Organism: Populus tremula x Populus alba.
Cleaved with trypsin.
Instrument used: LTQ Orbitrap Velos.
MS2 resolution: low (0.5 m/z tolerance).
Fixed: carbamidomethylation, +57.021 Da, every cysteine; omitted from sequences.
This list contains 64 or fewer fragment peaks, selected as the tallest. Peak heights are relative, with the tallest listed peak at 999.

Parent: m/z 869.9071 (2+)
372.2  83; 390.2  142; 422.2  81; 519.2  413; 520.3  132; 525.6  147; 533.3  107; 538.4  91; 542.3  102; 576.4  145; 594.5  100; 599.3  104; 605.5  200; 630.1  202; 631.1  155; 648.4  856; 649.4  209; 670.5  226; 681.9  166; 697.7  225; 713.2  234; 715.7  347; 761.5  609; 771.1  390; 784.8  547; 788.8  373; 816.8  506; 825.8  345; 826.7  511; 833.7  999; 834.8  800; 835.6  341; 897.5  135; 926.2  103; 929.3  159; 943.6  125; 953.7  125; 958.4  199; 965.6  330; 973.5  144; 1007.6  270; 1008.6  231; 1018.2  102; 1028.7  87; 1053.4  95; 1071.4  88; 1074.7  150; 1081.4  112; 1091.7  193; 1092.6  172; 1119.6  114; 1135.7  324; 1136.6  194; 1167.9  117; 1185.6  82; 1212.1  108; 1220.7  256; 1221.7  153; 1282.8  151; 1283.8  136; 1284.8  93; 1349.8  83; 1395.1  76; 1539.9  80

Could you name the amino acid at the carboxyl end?
Arginine, i.e. R.

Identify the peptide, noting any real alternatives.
{"AQEQFQM[+15.9949]VLEEQSR": "high"}

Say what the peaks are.
390.2 → y3+
519.2 → y4+
520.3 → y4+ iso1
576.4 → a5+
648.4 → y5+
649.4 → y5+ iso1
761.5 → y6+
1007.6 → y8+
1074.7 → b9-NH3+
1091.7 → b9+
1135.7 → y9+
1136.6 → y9+ iso1
1220.7 → b10+
1221.7 → b10+ iso1
1282.8 → y10+
1283.8 → y10+ iso1
1349.8 → b11+
1539.9 → y12+

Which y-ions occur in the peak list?
y3, y4, y5, y6, y8, y9, y10 and y12.

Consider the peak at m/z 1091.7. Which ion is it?
The ion b9+ gives the peak at m/z 1091.7; it corresponds to the first 9 residues (AQEQFQMVL), charge 1+.

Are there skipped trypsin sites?
No, none.